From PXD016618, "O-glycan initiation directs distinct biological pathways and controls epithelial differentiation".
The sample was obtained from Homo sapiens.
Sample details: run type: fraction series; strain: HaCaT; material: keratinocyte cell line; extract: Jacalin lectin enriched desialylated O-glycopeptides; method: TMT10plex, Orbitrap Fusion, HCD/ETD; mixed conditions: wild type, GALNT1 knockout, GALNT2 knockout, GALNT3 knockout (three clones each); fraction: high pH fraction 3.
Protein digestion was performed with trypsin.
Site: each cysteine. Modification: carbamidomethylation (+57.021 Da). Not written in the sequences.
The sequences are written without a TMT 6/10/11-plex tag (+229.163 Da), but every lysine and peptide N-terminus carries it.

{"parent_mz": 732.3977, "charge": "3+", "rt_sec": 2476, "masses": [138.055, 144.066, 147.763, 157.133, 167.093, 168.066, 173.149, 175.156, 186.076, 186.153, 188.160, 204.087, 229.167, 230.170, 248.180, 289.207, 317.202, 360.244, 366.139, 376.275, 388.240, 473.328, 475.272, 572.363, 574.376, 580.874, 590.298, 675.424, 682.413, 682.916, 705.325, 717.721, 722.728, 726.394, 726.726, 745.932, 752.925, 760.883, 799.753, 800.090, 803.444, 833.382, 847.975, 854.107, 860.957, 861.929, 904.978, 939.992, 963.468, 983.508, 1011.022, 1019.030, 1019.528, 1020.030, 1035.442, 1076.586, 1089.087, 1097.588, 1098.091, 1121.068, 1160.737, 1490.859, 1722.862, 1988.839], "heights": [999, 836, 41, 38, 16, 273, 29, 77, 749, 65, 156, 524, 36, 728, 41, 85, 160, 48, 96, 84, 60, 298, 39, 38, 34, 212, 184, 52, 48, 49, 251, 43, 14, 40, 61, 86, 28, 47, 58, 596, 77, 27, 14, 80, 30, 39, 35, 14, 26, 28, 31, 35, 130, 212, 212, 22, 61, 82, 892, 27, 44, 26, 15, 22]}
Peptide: SASDDQSDQKTTPK, probability 99%
PTMs: only the fixed ones; Chemical formula: C83[13C]12H158N21[15N]3O34; Precursor error: +1.2 ppm; Bonds covered: 11 of 13; Protein: Prolyl 4-hydroxylase subunit alpha-1 (P4HA1, P13674); Residues: 261-274; Organism: Homo sapiens; Observed mass: 2194.171 Da; Order not fixed by the main ion series: S7-D8, Q9-K10
Identified fragments:
y1	376.275
y2	473.328
y3	574.376
y4	675.424
y6	1160.737
y6 2+	580.874
y9	1490.859
y9 2+	745.932
y10 2+	803.444
y11 2+	860.957
y13 2+	939.992
b1	317.202
b2	388.240
b3	475.272
b4	590.298
b5	705.325
b6	833.382
b8	1035.442
b10 2+	760.883
b12	1722.862
b12 2+	861.929
y6-NH3 2+	572.363
a1	289.207
a2	360.244
precursor-H2O 3+	726.394
precursor-NH3 3+	726.726
precursor 2+	1098.091
whole tag	230.170